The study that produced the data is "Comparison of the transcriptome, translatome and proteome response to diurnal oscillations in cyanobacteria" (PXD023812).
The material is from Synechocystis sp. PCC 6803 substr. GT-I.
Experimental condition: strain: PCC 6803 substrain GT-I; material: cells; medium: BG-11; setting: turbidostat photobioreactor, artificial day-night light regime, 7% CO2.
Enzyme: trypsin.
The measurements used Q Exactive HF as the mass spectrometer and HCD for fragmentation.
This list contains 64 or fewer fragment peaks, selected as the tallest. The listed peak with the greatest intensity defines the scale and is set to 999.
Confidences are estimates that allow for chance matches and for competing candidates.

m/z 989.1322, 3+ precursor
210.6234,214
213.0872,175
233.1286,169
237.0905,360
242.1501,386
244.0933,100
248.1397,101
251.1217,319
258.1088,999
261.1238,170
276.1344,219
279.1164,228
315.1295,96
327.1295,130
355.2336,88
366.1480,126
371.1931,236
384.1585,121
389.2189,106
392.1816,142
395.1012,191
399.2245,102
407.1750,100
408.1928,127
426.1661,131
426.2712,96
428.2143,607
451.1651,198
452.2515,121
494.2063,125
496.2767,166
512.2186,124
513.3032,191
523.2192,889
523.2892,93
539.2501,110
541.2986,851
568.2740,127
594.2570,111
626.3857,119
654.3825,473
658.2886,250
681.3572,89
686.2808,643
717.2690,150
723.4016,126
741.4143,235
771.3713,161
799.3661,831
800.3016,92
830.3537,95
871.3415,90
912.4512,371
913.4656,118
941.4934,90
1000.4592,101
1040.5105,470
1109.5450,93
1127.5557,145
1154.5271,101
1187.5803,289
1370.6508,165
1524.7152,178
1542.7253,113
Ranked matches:
1) DAALGLLSAEDANETAPYFDYIIQFMS (prob. 0.99)
Formula: C134H197N29O45S
Calculated monoisotopic mass: 2964.3739 Da
Intensity explained: 63%
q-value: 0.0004
Protein: Allophycocyanin subunit alpha-B (apcD, P72870)
Protein's organism: Synechocystis sp.
Measured neutral mass: 2964.375 Da
Order not shown by the fragments: D1-A3, A9-E10, D11-A12, N13-E14, T15-A16, P17-I23, M26-S27
Peak identities: 237.0905 [y2]; 242.1501 [ALG internal]; 258.1088 [b3]; 315.1295 [ANE internal]; 355.2336 [IIQ internal]; 366.1480 [y3-H2O]; 371.1931 [b4]; 384.1585 [y3]; 389.2189 [IQF internal]; 392.1816 [DYI internal]; 407.1750 [QFM internal]; 408.1928 [PYF internal]; 426.1661 [YFD internal]; 428.2143 [b5]; 494.2063 [y4-H2O]; 512.2186 [y4]; 513.3032 [a6]; 523.2192 [PYFD internal]; 523.2892 [b6-H2O]; 539.2501 [FDYI internal]; 541.2986 [b6]; 626.3857 [a7]; 654.3825 [b7]; 686.2808 [PYFDY internal]; 723.4016 [b8-H2O]; 741.4143 [b8]; 799.3661 [PYFDYI internal]; 941.4934 [b10]; 1109.5450 [b12-H2O]; 1127.5557 [b12]; 1370.6508 [b14]; 1524.7152 [b16-H2O]; 1542.7253 [b16]